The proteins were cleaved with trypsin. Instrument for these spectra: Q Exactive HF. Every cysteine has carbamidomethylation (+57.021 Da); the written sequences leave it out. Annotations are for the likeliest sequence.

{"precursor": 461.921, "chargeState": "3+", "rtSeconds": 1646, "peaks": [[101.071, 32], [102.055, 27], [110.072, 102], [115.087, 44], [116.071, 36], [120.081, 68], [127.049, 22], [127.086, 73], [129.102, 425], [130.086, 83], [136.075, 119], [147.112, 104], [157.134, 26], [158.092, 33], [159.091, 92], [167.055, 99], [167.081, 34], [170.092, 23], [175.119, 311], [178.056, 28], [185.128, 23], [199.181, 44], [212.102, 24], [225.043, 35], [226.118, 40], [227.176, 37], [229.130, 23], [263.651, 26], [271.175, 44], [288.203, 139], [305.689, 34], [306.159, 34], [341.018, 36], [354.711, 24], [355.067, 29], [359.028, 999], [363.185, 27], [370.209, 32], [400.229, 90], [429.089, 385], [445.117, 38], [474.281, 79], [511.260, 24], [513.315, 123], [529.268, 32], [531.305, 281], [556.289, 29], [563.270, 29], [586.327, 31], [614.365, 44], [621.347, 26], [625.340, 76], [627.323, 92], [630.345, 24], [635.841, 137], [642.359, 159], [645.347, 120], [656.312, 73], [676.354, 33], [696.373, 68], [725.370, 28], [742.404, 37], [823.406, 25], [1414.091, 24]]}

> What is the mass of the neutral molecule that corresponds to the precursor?
Using (m/z − 1.00728) × 3, the mass is 1382.741 Da.

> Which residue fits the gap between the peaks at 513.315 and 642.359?
Gap 129.044: glutamate (E), residue mass 129.043.

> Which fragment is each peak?
- y1, 175.119
- y2, 288.203
- y3, 474.281
- y4, 531.305
- y5, 645.347
- y6, 742.404
- y10²⁺, 635.841
- b4, 513.315
- b5, 642.359
- b6²⁺, 370.209
- y1-NH3, 158.092
- y2-NH3, 271.175
- y3-NH3²⁺, 229.130
- y6-NH3, 725.370
- y6-NH3²⁺, 363.185
- y9-NH3²⁺, 563.270
- y10-NH3²⁺, 627.323
- a5, 614.365
- int(KRD), 400.229
- E immonium, 102.055
- W immonium, 159.091

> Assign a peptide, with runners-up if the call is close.
LKRDEPNGWIR
P(correct): 99%

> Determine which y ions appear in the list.
y1, y2, y3, y4, y5, y6 and y10.

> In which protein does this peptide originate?
Asl1-like glycosyl hydrolase catalytic domain-containing protein (DPMN_048443, A0A9D4DA12), residues 224 to 234.

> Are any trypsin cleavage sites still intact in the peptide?
Count: 2. Location: after K2 and R3.

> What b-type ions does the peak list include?
b4, b5 and b6.